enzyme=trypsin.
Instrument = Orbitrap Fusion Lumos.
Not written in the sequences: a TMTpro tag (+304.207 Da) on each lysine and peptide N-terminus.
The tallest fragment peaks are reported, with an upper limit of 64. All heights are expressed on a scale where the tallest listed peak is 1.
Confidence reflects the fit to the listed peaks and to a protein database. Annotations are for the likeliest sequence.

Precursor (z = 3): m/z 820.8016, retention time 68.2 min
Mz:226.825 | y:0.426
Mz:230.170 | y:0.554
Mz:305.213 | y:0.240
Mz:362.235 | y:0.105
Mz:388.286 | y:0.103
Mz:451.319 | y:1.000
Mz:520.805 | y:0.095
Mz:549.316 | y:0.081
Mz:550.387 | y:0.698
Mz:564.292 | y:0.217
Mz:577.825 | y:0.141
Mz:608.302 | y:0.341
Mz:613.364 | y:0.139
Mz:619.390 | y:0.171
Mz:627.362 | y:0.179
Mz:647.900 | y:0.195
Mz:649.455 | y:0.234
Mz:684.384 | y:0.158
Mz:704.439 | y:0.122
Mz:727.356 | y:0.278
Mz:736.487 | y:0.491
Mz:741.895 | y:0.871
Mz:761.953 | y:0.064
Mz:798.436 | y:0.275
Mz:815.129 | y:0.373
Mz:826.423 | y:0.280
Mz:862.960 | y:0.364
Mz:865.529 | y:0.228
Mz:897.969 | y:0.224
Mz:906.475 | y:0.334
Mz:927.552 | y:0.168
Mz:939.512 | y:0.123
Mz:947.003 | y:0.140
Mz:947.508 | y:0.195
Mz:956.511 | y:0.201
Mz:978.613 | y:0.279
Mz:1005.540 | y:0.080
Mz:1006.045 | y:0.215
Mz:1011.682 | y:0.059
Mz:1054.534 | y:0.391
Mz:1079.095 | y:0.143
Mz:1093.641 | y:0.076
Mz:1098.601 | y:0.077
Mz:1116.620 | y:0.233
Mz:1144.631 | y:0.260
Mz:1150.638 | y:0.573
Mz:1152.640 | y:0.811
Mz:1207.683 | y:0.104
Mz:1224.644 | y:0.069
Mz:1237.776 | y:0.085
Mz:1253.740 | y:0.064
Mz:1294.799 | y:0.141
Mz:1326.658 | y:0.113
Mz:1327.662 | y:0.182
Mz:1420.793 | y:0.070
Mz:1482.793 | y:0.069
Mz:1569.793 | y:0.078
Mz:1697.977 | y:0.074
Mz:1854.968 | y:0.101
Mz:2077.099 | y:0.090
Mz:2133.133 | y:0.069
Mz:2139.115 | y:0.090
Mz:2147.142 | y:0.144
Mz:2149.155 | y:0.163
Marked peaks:
y1 +K	451.319
y2 +V	550.387
y3 +V	649.455
y4 +S	736.487
y5 +E	865.529
y6 +L	978.613
y7 +D	1093.641
y8 +N	1207.683
y11 +GGV	1420.793
b1 +G	362.235
b3 +MD	608.302
b4^2 +K	520.805
b5^2 +G	549.316
b6^2 +G	577.825
b7^2 +V	627.362
b8^2 +N	684.384
b9 +D	1482.793
b9^2	741.895
b10^2 +L	798.436
b11^2 +E	862.960
b12^2 +S	906.475
b14^2 +VV	1005.540
b12-NH3^2	897.969
b13-H2O^2	947.003
prec-NH3^3	815.129
intact tag	305.213
b13-H2O^2 iso1	947.508
Sequence: GMDKGGVNDLESVVK, firm
Modifications: only the fixed ones; Elemental formula: C88[13C]21H185N21[15N]6O33S; Calculated mass: 2459.3875 Da; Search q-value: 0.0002